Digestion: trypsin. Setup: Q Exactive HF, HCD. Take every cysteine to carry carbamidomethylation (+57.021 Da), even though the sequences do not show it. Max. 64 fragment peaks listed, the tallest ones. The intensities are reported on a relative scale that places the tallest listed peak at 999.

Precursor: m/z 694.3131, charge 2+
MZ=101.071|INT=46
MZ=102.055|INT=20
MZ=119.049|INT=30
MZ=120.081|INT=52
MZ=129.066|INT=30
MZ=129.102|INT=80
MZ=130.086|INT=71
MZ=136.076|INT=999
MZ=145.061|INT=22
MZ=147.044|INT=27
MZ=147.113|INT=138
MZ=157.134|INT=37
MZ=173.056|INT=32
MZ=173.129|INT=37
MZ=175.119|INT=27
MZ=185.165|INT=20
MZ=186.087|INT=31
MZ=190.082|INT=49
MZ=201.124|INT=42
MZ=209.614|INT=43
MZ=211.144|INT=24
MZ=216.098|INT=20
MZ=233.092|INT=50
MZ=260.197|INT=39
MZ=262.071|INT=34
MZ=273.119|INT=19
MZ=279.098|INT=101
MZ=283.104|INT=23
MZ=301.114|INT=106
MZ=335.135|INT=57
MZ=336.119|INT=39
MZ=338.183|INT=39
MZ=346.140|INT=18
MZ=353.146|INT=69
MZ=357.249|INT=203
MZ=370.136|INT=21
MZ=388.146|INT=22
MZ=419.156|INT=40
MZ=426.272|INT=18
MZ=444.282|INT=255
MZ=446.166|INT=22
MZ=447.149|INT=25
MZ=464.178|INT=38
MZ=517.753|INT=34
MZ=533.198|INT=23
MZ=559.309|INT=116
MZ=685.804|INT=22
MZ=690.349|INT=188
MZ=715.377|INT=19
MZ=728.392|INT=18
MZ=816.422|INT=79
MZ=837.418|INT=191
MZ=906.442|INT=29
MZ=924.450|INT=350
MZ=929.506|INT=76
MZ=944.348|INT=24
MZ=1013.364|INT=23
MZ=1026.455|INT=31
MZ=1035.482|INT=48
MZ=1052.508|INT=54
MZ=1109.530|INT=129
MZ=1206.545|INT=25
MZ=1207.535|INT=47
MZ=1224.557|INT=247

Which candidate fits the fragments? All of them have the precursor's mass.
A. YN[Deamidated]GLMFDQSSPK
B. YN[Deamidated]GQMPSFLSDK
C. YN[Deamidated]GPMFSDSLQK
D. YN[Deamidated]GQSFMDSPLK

D, sequence YN[Deamidated]GQSFMDSPLK. b and y ions with a match: 6 for A, 8 for B, 6 for C and 15 for D.

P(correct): 0.99
Labelled peaks: imm Y 136.076, y8 924.450, y4 444.282, y11 1224.557, y3 357.249, y7 837.418, y6 690.349, y1 147.113, y10 1109.530, y5 559.309, internal-N[Deamidated]GQ 301.114, b2 279.098, y1-H2O 129.102, y1-NH3 130.086, y9 1052.508, imm F 120.081, y9-NH3 1035.482, y11-NH3 1207.535, imm Q 101.071, y2 260.197, b3 336.119, b4 464.178, y9-H2O^2 517.753, b2-NH3 262.071, internal-N[Deamidated]G 173.056, internal-GQ 186.087, y8-H2O 906.442, b4-NH3 447.149, y11-H2O 1206.545, internal-PL 211.144, b8 944.348, b5-H2O 533.198, b9-H2O 1013.364, internal-N[Deamidated]GQS 388.146, b4-H2O 446.166, parent-NH3^2 685.804, internal-N[Deamidated]G-CO 145.061, internal-QS 216.098, internal-GQS 273.119, y4-H2O 426.272